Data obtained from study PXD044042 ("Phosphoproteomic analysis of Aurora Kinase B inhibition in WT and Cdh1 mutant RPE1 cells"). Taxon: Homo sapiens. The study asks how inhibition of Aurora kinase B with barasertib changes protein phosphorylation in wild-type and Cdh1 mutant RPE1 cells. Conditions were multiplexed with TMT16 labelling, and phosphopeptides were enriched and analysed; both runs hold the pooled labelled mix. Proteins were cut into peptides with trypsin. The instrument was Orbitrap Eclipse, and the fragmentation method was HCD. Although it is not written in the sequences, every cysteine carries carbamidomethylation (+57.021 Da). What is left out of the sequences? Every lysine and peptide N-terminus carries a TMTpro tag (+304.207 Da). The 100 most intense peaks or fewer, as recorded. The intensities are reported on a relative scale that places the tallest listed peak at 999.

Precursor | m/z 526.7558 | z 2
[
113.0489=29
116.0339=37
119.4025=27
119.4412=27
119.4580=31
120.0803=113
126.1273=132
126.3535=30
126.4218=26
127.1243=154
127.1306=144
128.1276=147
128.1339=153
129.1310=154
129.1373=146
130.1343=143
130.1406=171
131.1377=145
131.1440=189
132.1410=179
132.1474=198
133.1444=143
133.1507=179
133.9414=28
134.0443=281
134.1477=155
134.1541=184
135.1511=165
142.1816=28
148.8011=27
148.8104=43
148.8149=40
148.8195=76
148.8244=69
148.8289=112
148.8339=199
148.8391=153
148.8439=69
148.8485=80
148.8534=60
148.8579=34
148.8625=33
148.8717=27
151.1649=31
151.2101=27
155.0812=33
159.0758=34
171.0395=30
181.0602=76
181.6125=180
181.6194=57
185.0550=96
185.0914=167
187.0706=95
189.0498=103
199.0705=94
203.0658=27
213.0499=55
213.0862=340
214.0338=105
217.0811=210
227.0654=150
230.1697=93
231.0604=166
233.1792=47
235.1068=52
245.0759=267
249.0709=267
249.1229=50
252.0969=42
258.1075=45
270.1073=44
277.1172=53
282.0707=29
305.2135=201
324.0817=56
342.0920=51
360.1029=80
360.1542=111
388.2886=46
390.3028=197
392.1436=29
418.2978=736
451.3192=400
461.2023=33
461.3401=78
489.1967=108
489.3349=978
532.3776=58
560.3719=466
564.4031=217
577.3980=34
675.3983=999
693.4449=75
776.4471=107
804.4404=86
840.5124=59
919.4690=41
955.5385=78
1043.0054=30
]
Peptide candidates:
  LAADEDD, near certain
Chemical formula: C37[13C]7H70N8[15N]2O19
Calculated mass: 1051.4994 Da
Matched intensity: 63%
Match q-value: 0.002
Labelled peaks: 249.0709 (y2), 418.2978 (b1), 489.3349 (b2), 560.3719 (b3), 675.3983 (b4), 804.4404 (b5), 919.4690 (b6), 116.0339 (y1-H2O), 231.0604 (y2-H2O), 360.1029 (y3-H2O), 390.3028 (a1), 461.3401 (a2), 532.3776 (a3), 776.4471 (a5), 159.0758 (AD-CO internal), 187.0706 (AD internal), 217.0811 (DE-CO internal), 227.0654 (DE-H2O internal), 245.0759 (DE internal), 258.1075 (AAD internal), 305.2135 (tag ion), 126.1273 (reporter), 127.1243 (reporter), 127.1306 (reporter), 128.1276 (reporter), 128.1339 (reporter), 129.1310 (reporter), 129.1373 (reporter), 130.1343 (reporter), 130.1406 (reporter), 131.1377 (reporter), 131.1440 (reporter), 132.1410 (reporter), 132.1474 (reporter), 133.1444 (reporter), 133.1507 (reporter), 134.1477 (reporter), 134.1541 (reporter), 135.1511 (reporter)